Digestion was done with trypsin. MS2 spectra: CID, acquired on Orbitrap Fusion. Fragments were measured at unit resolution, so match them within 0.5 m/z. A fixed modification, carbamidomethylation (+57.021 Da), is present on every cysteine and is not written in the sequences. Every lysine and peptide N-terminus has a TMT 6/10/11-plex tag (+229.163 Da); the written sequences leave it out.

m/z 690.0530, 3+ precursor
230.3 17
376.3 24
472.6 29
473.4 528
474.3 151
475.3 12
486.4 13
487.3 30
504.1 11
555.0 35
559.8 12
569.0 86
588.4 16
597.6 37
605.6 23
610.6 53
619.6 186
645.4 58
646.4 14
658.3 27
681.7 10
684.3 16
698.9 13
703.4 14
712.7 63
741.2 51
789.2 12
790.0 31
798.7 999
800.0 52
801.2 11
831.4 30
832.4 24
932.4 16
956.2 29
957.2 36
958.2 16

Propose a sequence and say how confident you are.
KGGAGGSYTWGDPK
Estimated probability: 0.99

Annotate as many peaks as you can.
376.3: y1; 473.4: y2; 474.3: y2 13C; 487.3: b7++; 569.0: b8++; 610.6: b9-H2O++; 619.6: b9++; 645.4: y4; 646.4: y4 13C; 798.7: b12++; 831.4: y5

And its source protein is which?
Hyaluronan/mRNA-binding protein domain-containing protein (PAPYR_193, A0ABQ8V010), residues 25 to 38.

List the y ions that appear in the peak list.
y1, y2, y4 and y5.

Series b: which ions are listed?
b7, b8, b9 and b12.